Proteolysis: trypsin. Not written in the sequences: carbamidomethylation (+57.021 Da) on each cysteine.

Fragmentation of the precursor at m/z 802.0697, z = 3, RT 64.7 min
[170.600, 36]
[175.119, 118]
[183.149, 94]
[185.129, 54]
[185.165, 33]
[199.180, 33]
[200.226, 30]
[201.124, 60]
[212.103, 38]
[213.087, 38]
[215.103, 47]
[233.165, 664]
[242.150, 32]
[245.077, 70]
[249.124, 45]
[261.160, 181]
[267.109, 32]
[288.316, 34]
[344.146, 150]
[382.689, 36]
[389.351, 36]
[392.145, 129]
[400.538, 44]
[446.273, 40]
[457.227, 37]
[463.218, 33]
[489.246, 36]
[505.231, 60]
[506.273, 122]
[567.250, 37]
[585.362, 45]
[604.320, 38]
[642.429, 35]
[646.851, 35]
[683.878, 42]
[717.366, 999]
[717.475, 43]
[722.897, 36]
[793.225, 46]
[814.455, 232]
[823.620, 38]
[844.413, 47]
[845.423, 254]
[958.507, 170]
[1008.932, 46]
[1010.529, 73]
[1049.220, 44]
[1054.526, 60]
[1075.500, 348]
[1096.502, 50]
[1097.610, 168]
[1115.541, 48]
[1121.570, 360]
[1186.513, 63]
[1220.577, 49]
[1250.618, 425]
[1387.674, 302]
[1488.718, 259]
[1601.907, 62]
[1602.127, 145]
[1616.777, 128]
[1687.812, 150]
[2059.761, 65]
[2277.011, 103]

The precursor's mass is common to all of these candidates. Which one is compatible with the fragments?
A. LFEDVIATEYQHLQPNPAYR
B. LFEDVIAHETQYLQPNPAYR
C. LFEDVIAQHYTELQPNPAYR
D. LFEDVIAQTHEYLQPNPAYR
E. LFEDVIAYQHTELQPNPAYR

D
A count of matched b and y ions gives 11 for A, 13 for B, 12 for C, 15 for D and 11 for E.

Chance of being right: 99%
Ions assigned: 175.12 y1, 185.13 int(IA), 212.10 int(PN), 215.10 int(DV), 233.17 a2, 242.15 int(LQ), 245.08 int(ED), 261.16 b2, 267.11 int(HE), 344.15 int(EDV), 392.15 int(FED), 457.23 int(EDVI), 489.25 y4-NH3, 505.23 b4, 506.27 y4, 717.37 y6, 844.41 b14²⁺, 845.42 y7, 958.51 y8, 1115.54 b19²⁺, 1121.57 y9, 1250.62 y10, 1387.67 y11, 1488.72 y12, 1616.78 y13, 1687.81 b14